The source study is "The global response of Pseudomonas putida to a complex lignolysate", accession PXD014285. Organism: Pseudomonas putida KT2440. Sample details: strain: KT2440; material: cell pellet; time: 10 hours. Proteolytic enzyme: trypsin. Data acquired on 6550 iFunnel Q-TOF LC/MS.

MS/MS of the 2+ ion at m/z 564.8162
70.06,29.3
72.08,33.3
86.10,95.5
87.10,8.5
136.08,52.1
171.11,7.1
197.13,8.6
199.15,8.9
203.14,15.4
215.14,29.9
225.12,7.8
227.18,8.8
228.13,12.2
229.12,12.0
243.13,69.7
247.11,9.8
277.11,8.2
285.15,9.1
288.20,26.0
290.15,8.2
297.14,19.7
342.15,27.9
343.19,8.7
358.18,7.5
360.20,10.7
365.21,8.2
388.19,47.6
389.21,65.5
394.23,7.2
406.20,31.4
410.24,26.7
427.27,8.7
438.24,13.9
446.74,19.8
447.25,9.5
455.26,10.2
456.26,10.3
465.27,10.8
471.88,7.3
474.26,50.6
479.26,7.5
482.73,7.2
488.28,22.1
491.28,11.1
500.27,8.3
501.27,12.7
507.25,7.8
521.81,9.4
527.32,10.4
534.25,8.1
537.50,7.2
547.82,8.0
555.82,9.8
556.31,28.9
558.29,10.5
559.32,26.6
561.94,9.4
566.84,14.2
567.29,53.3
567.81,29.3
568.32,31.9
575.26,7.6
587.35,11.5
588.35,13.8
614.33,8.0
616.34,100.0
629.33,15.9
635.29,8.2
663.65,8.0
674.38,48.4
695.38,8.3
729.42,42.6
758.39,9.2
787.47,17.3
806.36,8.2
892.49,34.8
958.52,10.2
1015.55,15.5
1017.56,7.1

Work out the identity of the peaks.
y(2) (288.20); y(4) (474.26); y(5) (587.35); y(6) (674.38); y(7) (787.47); y(9) (958.52); y(10) (1015.55); b(2) (171.11); b(3) (228.13); b(5) (455.26); y(4)-H2O (456.26); b(5)-NH3 (438.24); b(8)-NH3 (695.38); a(5) (427.27); precursor-H2O^2 (555.82); precursor-NH3^2 (556.31); int. GNL (285.15); imm(L/I) (86.10)

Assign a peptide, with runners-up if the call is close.
* LGGNLSLGELR | very strong

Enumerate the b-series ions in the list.
b2, b3 and b5.